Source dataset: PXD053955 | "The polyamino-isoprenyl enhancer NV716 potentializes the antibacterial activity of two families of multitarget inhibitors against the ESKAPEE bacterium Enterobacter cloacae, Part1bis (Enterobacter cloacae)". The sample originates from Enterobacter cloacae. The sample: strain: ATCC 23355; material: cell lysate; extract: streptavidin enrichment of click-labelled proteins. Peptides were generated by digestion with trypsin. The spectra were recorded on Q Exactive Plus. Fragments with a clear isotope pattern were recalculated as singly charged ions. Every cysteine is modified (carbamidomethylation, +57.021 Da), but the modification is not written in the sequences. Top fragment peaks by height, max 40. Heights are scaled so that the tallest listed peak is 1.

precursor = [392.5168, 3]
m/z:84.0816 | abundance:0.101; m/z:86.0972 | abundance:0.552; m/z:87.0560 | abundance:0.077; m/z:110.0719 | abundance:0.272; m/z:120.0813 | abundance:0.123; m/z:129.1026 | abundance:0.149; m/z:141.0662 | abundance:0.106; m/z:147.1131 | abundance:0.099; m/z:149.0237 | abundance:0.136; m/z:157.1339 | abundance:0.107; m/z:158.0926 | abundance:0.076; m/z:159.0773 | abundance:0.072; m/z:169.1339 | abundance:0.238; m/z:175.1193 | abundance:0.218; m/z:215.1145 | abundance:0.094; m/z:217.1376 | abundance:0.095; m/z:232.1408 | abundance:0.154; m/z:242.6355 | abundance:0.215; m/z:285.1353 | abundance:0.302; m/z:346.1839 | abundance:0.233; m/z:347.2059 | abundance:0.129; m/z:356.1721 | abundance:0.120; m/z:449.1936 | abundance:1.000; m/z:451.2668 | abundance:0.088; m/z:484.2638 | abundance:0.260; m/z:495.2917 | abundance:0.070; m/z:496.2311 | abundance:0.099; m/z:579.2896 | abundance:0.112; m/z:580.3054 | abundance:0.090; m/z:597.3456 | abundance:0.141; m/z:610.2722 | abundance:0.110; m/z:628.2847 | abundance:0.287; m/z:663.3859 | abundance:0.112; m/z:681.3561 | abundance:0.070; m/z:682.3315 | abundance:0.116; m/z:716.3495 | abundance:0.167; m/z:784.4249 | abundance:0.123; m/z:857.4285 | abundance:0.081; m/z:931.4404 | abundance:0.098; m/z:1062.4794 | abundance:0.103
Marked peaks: 175.1193 -> y1 +R, 232.1408 -> y2 +G, 449.1936 -> y4 +GC, 285.1353 -> b2 +FH, 356.1721 -> b3 +A, 628.2847 -> b6 +GTN, 158.0926 -> y1-NH3, 215.1145 -> y2-NH3, 496.2311 -> b5-H2O, 610.2722 -> b6-H2O, 141.0662 -> int GT-H2O, 159.0773 -> int GT, 87.0560 -> Imm-N, 110.0719 -> Imm-H, 120.0813 -> Imm-F
Possible sequences:
* FHAGTNVGCGR (prob. 0.99)
Elemental formula: C48H74N18O15S
Calculated mass: 1174.5302 Da
Explained intensity: 46%
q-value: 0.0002
Organism: Enterobacter cloacae
Stretches of unproven order: F1-H2, G4-N6, G8-C9